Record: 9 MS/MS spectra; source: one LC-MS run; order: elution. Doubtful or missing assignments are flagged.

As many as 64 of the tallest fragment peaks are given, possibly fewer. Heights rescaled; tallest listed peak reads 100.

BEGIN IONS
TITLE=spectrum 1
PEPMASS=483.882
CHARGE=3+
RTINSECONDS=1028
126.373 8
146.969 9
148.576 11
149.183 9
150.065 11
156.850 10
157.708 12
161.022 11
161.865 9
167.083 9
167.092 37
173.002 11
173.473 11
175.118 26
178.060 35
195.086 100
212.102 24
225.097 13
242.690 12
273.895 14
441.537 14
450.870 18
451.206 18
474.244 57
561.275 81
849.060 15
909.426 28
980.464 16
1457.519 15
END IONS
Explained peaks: 195.086 (b2); 561.275 (y4); 474.244 (y3); 167.092 (a2); 909.426 (y7); 175.118 (y1); 212.102 (internal-PN); 980.464 (y8); 225.097 (internal-HS)
Likeliest peptide: GHM(ox)QAPNHSPW(ox)R (medium)
Precursor neutral mass: 1448.624 Da

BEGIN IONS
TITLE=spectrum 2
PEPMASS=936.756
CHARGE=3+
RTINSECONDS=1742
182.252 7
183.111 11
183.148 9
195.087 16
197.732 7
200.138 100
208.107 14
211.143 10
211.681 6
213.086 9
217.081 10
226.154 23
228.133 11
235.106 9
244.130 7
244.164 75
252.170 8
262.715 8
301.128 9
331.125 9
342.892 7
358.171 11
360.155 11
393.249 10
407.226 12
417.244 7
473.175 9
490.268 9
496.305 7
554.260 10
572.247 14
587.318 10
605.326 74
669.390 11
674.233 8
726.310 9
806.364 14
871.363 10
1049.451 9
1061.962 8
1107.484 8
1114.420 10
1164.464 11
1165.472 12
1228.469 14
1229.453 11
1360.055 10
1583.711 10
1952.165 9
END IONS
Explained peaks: 200.138 (a2); 244.164 (y2); 226.154 (y2-H2O); 1228.469 (y11); 806.364 (y8-CH4SO); 1165.472 (y11-CH4SO+i); 407.226 (y3); 1164.464 (y11-CH4SO); 228.133 (b2); 358.171 (internal-KND); 1114.420 (y10); 554.260 (y4); 331.125 (internal-NDT); 473.175 (internal-GHYD); 726.310 (y6); 1061.962 (y19²⁺)
Likeliest peptide: NIKNDTPIIGHYDVNN(deam)EGSGDM(ox)YPK (medium) / NIKNDTPIIGHYDVN(deam)NEGSGDM(ox)YPK (very low)
Precursor neutral mass: 2807.246 Da

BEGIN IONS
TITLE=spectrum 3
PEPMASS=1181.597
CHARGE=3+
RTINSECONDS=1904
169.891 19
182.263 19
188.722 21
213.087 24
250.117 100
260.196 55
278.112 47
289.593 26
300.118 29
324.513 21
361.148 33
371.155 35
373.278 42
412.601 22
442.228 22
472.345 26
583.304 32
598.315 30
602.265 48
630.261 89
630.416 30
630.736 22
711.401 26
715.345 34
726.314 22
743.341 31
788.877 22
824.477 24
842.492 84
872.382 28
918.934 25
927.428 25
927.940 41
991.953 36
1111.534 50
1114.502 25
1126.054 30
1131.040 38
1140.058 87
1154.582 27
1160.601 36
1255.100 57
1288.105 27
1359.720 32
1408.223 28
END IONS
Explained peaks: 250.117 (a2); 630.261 (b5); 842.492 (y8); 260.196 (y2); 602.265 (a5); 278.112 (b2); 373.278 (y3); 1131.040 (b19-NH3²⁺); 991.953 (b16²⁺); 371.155 (internal-PDSA); 715.345 (a6); 361.148 (b3-H2O); 583.304 (internal-PDSAVL); 743.341 (b6); 630.416 (y6); 300.118 (internal-PDS); 872.382 (b7); 472.345 (y4); 918.934 (b15-NH3²⁺); 1114.502 (b9); 927.428 (b15²⁺); 824.477 (y8-H2O); 213.087 (internal-PD); 726.314 (b6-NH3)
Likeliest peptide: NYTNHIEELKNERPDEPVVFM(ox)KPDSAVLLK via the M+1 peak (fairly high)
Calculated mass: 3540.7923 Da
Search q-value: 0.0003
Precursor neutral mass: 3541.769 Da (M+1 peak)

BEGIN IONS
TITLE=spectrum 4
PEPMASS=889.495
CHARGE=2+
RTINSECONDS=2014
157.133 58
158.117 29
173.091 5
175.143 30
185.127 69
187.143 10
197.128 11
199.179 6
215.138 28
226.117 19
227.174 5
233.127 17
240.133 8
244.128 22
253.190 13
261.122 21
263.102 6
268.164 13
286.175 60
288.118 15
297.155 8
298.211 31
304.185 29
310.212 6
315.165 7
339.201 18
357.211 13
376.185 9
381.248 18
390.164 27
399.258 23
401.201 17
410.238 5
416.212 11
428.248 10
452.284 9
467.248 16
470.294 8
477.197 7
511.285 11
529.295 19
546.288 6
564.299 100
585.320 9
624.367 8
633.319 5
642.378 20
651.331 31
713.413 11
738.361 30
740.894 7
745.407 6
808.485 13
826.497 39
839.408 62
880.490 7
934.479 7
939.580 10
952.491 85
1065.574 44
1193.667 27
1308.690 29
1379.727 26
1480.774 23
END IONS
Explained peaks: no assignments
Likeliest peptide: no confident match
Precursor neutral mass: 1776.975 Da

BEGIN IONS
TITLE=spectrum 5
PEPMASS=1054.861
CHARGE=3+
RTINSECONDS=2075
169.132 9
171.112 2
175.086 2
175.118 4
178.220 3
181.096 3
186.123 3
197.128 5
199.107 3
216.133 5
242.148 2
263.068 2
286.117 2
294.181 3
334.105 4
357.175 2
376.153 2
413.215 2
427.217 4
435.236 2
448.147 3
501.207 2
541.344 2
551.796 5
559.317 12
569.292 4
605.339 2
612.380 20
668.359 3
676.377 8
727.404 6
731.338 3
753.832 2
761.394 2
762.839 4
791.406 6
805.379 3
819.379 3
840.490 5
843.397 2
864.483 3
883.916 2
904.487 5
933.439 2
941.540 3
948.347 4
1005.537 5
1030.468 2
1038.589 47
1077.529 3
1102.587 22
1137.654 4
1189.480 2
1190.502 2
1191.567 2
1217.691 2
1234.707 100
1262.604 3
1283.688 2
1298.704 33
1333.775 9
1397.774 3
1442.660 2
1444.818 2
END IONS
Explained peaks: 1234.707 (y12-CH4SO); 1038.589 (y10-CH4SO); 1298.704 (y12); 1102.587 (y10); 612.380 (y6-CH4SO); 559.317 (b6); 1333.775 (y13-CH4SO); 676.377 (y6); 791.406 (y7); 727.404 (y7-CH4SO); 904.487 (y8); 216.133 (b2); 551.796 (y10²⁺); 1005.537 (y9); 840.490 (y8-CH4SO); 427.217 (internal-PTID); 762.839 (b14²⁺); 1137.654 (y11-CH4SO); 569.292 (internal-PTIDAA); 175.118 (y1); 294.181 (internal-PVP); 199.107 (b2-NH3); 819.379 (b15²⁺); 1397.774 (y13); 941.540 (y9-CH4SO); 357.175 (b4-NH3); 435.236 (y3); 753.832 (b14-H2O²⁺); 605.339 (y5); 242.148 (internal-AAV); 541.344 (y5-CH4SO); 413.215 (b5-H2O)
Likeliest peptide: SKGTGKWTSQNAM(diox)DLQVPVPTIDAAVIM(ox)R (low) / SKGTGKW(diox)TSQNAMDLQVPVPTIDAAVIM(ox)R (very low)
Precursor neutral mass: 3161.561 Da

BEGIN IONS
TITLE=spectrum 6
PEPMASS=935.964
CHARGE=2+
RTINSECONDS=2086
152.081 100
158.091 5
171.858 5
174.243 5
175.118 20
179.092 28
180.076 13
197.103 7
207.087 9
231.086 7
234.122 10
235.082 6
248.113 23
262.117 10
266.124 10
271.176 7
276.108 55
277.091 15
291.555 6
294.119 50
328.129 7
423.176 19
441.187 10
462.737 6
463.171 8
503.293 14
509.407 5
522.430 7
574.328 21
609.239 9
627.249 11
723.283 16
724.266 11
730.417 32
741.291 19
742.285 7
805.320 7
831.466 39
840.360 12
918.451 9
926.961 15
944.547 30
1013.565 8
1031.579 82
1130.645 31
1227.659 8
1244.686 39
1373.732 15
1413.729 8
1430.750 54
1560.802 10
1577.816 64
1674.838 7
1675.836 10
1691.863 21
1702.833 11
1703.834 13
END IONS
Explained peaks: 152.081 (a1); 1031.579 (y11); 1577.816 (y16); 276.108 (b2-H2O); 1430.750 (y15); 294.119 (b2); 1244.686 (y13); 831.466 (y9); 730.417 (y8); 1130.645 (y12); 944.547 (y10); 1691.863 (y17); 574.328 (y6); 175.118 (y1); 423.176 (b3-H2O); 741.291 (b6); 723.283 (b6-H2O); 926.961 (precursor-H2O²⁺); 277.091 (b2-NH3); 1373.732 (y14); 503.293 (y5); 180.076 (b1); 840.360 (b7); 724.266 (b6-NH3); 627.249 (b5); 234.122 (internal-NF-CO); 266.124 (a2); 441.187 (b3); 1560.802 (y16-NH3); 1675.836 (y17-NH3+i); 262.117 (internal-NF); 609.239 (b5-H2O); 1227.659 (y13-NH3); 1413.729 (y15-NH3); 1013.565 (y11-H2O); 271.176 (y2-NH3); 1674.838 (y17-NH3); 158.091 (y1-NH3)
Likeliest peptide: (ac)-HNFGENVSLTGVAGGTIR (fairly high)
Calculated mass: 1869.9333 Da
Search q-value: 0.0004
Precursor neutral mass: 1869.913 Da

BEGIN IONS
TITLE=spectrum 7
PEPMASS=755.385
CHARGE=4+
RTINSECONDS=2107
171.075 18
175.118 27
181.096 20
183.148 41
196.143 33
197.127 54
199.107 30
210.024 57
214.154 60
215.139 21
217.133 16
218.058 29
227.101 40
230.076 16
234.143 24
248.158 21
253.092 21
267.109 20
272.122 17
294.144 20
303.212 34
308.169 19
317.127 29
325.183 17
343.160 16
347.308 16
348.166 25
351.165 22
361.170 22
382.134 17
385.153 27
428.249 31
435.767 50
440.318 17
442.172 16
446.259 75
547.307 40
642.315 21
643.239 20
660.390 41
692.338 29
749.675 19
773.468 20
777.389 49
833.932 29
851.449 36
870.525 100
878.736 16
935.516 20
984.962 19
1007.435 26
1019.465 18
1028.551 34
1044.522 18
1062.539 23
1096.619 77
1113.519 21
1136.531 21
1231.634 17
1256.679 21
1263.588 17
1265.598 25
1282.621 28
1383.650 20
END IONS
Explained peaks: 870.525 (y8); 1096.619 (y10); 446.259 (y4); 214.154 (a2); 435.767 (y8²⁺); 660.390 (y6); 547.307 (y5); 428.249 (y4-H2O); 317.127 (internal-C(cam)GV); 385.153 (b3-NH3); 248.158 (y2); 773.468 (y7); 442.172 (b4-NH3)
Likeliest peptide: QIC(cam)GVTMAEGLKENDKFPEPIITPTTK via the M+1 peak (fairly high)
Calculated mass: 3016.5249 Da
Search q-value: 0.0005
Precursor neutral mass: 3017.511 Da (M+1 peak)

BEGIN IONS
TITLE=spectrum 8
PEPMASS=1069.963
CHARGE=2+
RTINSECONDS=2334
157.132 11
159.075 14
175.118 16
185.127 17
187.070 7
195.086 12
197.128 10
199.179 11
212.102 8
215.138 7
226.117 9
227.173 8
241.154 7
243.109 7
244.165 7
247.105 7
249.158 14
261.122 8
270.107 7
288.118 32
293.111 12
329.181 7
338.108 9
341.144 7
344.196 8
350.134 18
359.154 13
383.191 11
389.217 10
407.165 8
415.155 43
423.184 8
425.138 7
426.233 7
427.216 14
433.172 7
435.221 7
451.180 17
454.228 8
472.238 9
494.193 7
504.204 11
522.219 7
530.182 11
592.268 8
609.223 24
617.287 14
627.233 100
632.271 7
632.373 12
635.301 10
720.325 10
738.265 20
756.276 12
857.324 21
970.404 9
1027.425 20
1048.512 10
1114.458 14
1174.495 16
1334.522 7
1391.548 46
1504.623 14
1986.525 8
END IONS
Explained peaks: 627.233 (y6); 1391.548 (y13); 415.155 (y4); 288.118 (internal-TGE); 609.223 (y6-H2O); 857.324 (y8); 1027.425 (y10); 738.265 (y7-H2O); 350.134 (internal-GEY); 451.180 (internal-TGEY); 185.127 (b2); 1174.495 (y11); 1504.623 (y14); 617.287 (b6-H2O); 159.075 (internal-TG); 359.154 (internal-ATGE); 293.111 (internal-EY); 195.086 (internal-HG); 756.276 (y7); 530.182 (y5); 157.132 (a2); 635.301 (b6); 197.128 (internal-LT-H2O); 970.404 (y9); 472.238 (b5); 407.165 (internal-PDHG); 454.228 (b5-H2O); 270.107 (internal-TGE-H2O); 187.070 (internal-GE); 215.138 (internal-LT); 1334.522 (y12)
Likeliest peptide: LATGEYIGC(cam)FGLTEPDHGSD (high)
Calculated mass: 2137.9262 Da
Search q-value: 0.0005
Precursor neutral mass: 2137.911 Da

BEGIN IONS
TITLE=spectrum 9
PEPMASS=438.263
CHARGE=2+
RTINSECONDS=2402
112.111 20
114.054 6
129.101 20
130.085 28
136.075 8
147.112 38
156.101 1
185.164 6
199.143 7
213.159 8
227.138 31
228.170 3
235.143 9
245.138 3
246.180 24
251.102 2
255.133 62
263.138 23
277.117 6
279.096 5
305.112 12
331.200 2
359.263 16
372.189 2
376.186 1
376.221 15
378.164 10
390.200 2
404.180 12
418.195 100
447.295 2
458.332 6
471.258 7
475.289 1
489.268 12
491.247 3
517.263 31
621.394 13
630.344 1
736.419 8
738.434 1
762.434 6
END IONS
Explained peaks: 418.195 (b3); 255.133 (b2); 147.112 (y1); 517.263 (b4); 227.138 (a2); 130.085 (y1-NH3); 246.180 (y2); 263.138 (internal-YV); 129.101 (y1-H2O); 112.111 (a1); 359.263 (y3); 376.221 (internal-YVL); 621.394 (y5); 489.268 (a4); 378.164 (internal-DYV); 235.143 (internal-YV-CO); 736.419 (y6); 136.075 (imm(Y)); 213.159 (internal-VL); 458.332 (y4); 185.164 (internal-VL-CO); 279.096 (internal-DY); 491.247 (internal-DYVL); 228.170 (y2-H2O); 390.200 (a3); 251.102 (internal-DY-CO); 475.289 (internal-YVLV); 630.344 (b5)
Likeliest peptide: (+26)-IDYVLVK (low) / (+26)-LDYVIVK (low)
Precursor neutral mass: 874.511 Da

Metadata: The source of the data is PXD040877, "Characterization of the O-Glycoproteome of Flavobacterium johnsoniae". The sample was obtained from Flavobacterium johnsoniae UW101. The sample: strain: UW101; material: soluble fraction; extract: SDS-PAGE gel bands, trypsin digest. Proteins were cut into peptides with trypsin. Spectra were acquired on Orbitrap Fusion Lumos.